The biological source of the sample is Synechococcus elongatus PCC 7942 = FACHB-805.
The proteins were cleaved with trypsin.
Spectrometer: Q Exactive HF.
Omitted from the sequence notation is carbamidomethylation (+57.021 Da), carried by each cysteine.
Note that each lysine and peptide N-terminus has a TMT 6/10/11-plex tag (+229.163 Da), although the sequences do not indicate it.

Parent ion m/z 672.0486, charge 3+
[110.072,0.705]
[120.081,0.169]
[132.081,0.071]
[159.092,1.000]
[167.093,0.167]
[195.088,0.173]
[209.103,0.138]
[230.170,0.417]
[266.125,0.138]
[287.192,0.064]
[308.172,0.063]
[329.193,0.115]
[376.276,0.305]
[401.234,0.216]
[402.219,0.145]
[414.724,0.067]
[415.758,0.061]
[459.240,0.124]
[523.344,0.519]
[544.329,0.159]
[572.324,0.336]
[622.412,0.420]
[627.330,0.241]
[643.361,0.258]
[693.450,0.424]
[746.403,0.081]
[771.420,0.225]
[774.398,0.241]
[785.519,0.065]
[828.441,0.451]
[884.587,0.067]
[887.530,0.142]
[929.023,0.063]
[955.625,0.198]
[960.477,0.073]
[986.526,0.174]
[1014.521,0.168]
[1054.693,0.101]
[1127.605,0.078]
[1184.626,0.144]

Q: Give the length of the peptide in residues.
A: It has 15 residues.

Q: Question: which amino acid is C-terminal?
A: Residue: lysine (K).

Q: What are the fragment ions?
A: 376.28 -> y1 +K, 523.34 -> y2 +F, 622.41 -> y3 +V, 693.45 -> y4 +A, 415.76 -> y5^2+ +H, 887.53 -> y6 +G, 287.19 -> b1 +G, 402.22 -> b2 +D, 459.24 -> b3 +G, 572.32 -> b4 +I, 643.36 -> b5 +A, 771.42 -> b6 +Q, 828.44 -> b7 +G, 1014.52 -> b8 +W, 1127.61 -> b9 +L, 1184.63 -> b10 +G, 746.40 -> b13^2+ +HAV, 544.33 -> a4, 986.53 -> a8, 167.09 -> int. GH-CO, 195.09 -> int. GH, 209.10 -> int. HA, 266.13 -> int. GHA, 308.17 -> int. LGH, 110.07 -> H immonium, 120.08 -> F immonium, 159.09 -> W immonium, 230.17 -> whole tag

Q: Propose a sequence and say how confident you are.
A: GDGIAQGWLGHAVFK 99%
Likely interfering peptide: GNPEFWVAVVKPGR, 3+, precursor 672.06. Ions: 329.19 -> y3, 401.23 -> b2, 627.33 -> b4, 774.40 -> b5, 785.52 -> y5, 884.59 -> y6, 955.63 -> y7, 960.48 -> b6, 1054.69 -> y8